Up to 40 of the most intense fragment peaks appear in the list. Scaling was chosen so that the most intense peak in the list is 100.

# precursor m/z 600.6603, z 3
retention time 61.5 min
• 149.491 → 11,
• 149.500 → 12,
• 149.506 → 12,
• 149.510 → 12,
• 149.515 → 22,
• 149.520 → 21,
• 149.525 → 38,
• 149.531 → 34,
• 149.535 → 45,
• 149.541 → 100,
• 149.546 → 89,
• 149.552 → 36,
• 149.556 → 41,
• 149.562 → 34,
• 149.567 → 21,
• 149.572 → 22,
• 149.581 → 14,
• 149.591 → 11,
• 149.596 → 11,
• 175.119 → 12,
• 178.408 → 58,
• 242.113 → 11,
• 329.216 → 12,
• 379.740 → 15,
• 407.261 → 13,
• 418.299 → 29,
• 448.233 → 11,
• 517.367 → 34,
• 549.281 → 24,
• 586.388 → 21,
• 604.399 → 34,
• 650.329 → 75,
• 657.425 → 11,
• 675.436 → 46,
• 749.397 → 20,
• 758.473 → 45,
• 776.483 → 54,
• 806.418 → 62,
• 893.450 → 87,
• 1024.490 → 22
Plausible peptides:
1) (+304.21)-LVSATMSGVTTC(+57.02)LR | 99%
PTMs: a TMTpro tag on the N-terminus and carbamidomethylation on C12 | Precursor error: -0.8 ppm | Matched intensity: 46% | Backbone bonds with an ion: 12 of 13 | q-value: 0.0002 | Observed mass: 1798.959 Da | Stretches of unproven order: C12-L13
Fragment assignments: 175.119 [y1] | 418.299 [b1] | 448.233 [y3] | 517.367 [b2] | 549.281 [y4] | 586.388 [b3-H2O] | 604.399 [b3] | 650.329 [y5] | 657.425 [b4-H2O] | 675.436 [b4] | 749.397 [y6] | 758.473 [b5-H2O] | 776.483 [b5] | 806.418 [y7] | 893.450 [y8] | 1024.490 [y9]

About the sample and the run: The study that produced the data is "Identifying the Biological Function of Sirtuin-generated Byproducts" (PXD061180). This one is from Homo sapiens. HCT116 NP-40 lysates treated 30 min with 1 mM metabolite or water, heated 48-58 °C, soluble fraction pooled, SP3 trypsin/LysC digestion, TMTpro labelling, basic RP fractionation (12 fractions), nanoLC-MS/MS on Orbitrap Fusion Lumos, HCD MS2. Sample conditions: strain: HCT116; material: cell lysate; extract: soluble fraction after 48-58 °C heat gradient; multiplexed treatments: water control, O-acetyl-ADP-ribose, ADP-ribose, nicotinamide, NAD, AMP (1 mM each). Proteins were subjected to digestion with trypsin. Data were collected with HCD fragmentation on Orbitrap Fusion Lumos.